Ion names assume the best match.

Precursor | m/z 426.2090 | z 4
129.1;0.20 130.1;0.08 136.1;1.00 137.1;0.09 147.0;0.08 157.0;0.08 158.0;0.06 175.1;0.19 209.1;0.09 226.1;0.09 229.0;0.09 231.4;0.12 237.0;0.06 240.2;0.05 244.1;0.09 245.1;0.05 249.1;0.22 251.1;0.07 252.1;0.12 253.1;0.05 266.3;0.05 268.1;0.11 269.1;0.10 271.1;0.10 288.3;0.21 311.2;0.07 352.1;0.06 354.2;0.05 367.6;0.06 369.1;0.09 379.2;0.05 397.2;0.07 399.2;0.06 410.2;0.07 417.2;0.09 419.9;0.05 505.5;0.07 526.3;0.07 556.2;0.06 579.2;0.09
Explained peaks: [(175.1, "y1"), (288.3, "y2"), (417.2, "y3"), (209.1, "y3²⁺"), (579.2, "b9²⁺"), (399.2, "y3-H2O"), (268.1, "b2-NH3"), (397.2, "b3-NH3"), (526.3, "b4-NH3")]
Match: QREEAERQEEELR
Conf.: 90%
Modified residues: none
Matched intensity: 22%
Backbone bonds with an ion: 4 of 12
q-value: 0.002
Protein: Capping protein inhibiting regulator of actin dynamics (Cracd, A0ABK0LCY4)
Organism: Rattus norvegicus
Order not fixed by the main ion series: Q1-E9

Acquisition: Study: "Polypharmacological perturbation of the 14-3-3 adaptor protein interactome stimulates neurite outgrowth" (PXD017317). organism=Rattus norvegicus. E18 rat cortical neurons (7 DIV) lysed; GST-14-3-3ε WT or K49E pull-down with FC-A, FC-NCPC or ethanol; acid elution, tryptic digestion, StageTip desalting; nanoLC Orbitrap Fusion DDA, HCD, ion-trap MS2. Sample conditions: material: cortical neuron lysate; time: 7 days in vitro; extract: GST-14-3-3 epsilon pull-down. Digest: trypsin. Instrument: Orbitrap Fusion. The fragment scans are low resolution (about ±0.5 m/z).